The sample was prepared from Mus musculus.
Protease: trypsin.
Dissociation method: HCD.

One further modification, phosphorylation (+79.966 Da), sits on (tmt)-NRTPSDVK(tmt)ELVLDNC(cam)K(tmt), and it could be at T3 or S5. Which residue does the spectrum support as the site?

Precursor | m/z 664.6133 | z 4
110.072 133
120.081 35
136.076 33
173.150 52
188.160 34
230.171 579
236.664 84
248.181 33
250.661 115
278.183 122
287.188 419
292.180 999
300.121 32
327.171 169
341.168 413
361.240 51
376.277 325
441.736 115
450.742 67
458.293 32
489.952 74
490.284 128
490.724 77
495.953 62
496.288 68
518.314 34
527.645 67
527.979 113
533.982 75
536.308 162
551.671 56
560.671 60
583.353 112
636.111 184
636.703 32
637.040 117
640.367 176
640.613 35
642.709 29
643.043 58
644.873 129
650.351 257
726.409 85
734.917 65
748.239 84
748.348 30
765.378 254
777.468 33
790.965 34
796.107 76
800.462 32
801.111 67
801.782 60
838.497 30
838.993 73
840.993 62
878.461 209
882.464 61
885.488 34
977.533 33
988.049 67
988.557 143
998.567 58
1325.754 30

The assignment to T3 agrees with b3 2+ at 341.168 and y13 2+ at 988.049, while the assignment to S5 does not. The answer is T3, corresponding to (tmt)-NRT(ph)PSDVK(tmt)ELVLDNC(cam)K(tmt).

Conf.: firm
Marked peaks: 230.171 [tag ion] | 250.661 [b2 2+] | 292.180 [b3-H3PO4 2+] | 300.121 [int PSD] | 341.168 [b3 2+] | 376.277 [y1] | 441.736 [b6-H3PO4 2+] | 490.724 [b6 2+] | 536.308 [y2] | 583.353 [b3-H3PO4] | 650.351 [y3] | 748.348 [y4-NH3] | 765.378 [y4] | 790.965 [b10-H3PO4 2+] | 838.497 [y10 2+] | 878.461 [y5] | 882.464 [b6-H3PO4] | 885.488 [int PSDVK(tmt)E] | 977.533 [y6] | 988.049 [y13 2+] | 988.557 [y13 2+ 13C]